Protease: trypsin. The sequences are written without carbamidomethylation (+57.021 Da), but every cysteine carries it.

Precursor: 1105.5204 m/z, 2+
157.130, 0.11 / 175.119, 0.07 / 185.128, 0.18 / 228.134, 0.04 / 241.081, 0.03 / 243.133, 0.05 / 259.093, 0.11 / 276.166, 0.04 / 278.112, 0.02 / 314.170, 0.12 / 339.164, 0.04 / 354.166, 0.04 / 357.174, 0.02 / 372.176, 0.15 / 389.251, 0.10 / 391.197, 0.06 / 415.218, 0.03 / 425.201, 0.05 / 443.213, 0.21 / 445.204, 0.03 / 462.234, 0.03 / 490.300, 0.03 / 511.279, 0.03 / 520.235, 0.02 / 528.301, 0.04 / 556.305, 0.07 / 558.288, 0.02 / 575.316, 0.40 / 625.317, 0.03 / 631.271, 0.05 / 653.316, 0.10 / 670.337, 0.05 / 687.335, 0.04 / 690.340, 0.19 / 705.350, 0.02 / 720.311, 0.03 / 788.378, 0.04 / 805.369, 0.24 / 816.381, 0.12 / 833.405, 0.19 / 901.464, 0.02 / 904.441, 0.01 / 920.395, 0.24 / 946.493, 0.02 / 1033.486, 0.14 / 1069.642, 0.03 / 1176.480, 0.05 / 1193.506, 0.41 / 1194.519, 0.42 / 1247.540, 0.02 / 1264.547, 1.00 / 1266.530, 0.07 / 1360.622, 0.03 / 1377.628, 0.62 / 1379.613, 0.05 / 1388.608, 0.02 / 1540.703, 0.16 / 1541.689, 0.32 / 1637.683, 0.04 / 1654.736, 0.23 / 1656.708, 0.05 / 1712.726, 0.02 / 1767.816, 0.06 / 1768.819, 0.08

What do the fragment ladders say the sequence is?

The uncharged mass of the precursor at m/z 1105.5204 (2+) is 2209.026 Da.

The y series is read from the C-terminus and starts from water plus a proton (19.018):
y1 175.119: +156.101 = R
y2 276.166: +101.047 = T
y3 389.251: +113.085 = L/I
y(n) 575.316: +186.065 = possibly W, or A + D, or E + G
y(n) 690.340: +115.024 = D
y(n) 805.369: +115.029 = D
y(n) 920.395: +115.026 = D
y(n) 1033.486: +113.091 = L/I
y(n) 1193.506: +160.020 = C(+57.02)
y(n) 1264.547: +71.041 = A
y(n) 1377.628: +113.081 = L/I
y(n) 1540.703: +163.075 = Y
y(n) 1654.736: +114.033 = N
y(n) 1767.816: +113.080 = L/I
From the final y ion to the full peptide (MH+): 442.22 = a gap, left open

b series, reading in from the N-terminus, initial value a proton (1.007):
b2 185.128: +184.121 = possibly A + L/I
b3 314.170: +129.042 = E
b4 443.213: +129.043 = E
b6 670.337: +227.124 = possibly A + R, or L/I + N, or Q + V
b7 833.405: +163.068 = Y
b8 946.493: +113.088 = L/I

Putting the steps together: {184.121}EELNYLACLDDD{186.065}LTR. This is not a full sequence. Each L may be isoleucine.

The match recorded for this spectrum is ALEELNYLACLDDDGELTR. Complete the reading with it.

AL weighs 184.121, for the gap of 184.121.
GE weighs 186.064, for the gap of 186.065.
Total: 2209.021 Da calculated, 2209.026 Da from the precursor.

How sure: confident, 99%
Explained peaks: 1264.547 -> y11 | 1377.628 -> y12 | 1194.519 -> y10+i | 1193.506 -> y10 | 575.316 -> y5 | 920.395 -> y8 | 805.369 -> y7 | 1654.736 -> y14 | 443.213 -> b4 | 690.340 -> y6 | 833.405 -> b7 | 185.128 -> b2 | 1540.703 -> y13 | 372.176 -> LEE internal | 1033.486 -> y9 | 314.170 -> b3 | 816.381 -> b7-17 | 157.130 -> a2 | 259.093 -> EE internal | 653.316 -> b6-17 | 389.251 -> y3 | 1768.819 -> y15+i | 175.119 -> y1 | 1767.816 -> y15 | 391.197 -> LNY internal | 1176.480 -> y10-17 | 425.201 -> b4-18 | 670.337 -> b6 | 243.133 -> LE internal | 228.134 -> LN internal | 276.166 -> y2 | 354.166 -> LEE-18 internal | 241.081 -> EE-18 internal | 415.218 -> a4 | 462.234 -> NYLA internal | 278.112 -> NY internal | 558.288 -> y5-17 | 946.493 -> b8